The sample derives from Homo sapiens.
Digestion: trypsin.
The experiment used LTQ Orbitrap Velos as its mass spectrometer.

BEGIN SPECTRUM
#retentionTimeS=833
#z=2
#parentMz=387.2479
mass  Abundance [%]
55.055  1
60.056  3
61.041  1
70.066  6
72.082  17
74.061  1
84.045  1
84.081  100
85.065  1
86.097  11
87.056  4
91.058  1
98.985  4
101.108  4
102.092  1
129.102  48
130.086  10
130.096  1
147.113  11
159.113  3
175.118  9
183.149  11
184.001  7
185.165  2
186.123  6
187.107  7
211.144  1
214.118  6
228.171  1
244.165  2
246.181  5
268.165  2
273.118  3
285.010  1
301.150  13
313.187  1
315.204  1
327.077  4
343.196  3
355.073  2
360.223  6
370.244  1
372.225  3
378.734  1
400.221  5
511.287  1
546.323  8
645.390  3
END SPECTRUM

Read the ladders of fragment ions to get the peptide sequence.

Precursor: m/z 387.2479; charge: 2+; neutral mass: 772.481 Da.

Starting from water plus a proton (19.018), the y series reads from the C-terminus:
y1 147.113: +128.095 = K
y2 246.181: +99.068 = V
y3 360.223: +114.042 = N
y5 546.323: +186.100 = maybe S + V; order not shown
y6 645.390: +99.067 = V
The last y ion falls 128.10 short of MH+, which corresponds to K

b series, read from the N-terminus, starting from a proton (1.007):
b2 228.171: +227.164 = maybe K + V; order not shown
b3 315.204: +87.033 = S

Across the two ladders, b 315.204 to the complement of y 360.223: 99.07 = V

Result: KVSVNVK, 772.481 Da (calculated).

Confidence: 0.99
Assigned peaks: 84.08: imm. K-17; 129.10: y1-18; 72.08: imm. V; 301.15: internal-SVN; 147.11: y1; 130.09: y1-17; 546.32: y5; 360.22: y3; 400.22: internal-VSVN; 246.18: y2; 101.11: a1; 87.06: imm. N; 645.39: y6; 343.20: y3-17; 511.29: b5-17; 315.20: b3; 211.14: b2-17; 228.17: b2; 378.73: precursor-17^2+; 313.19: internal-VNV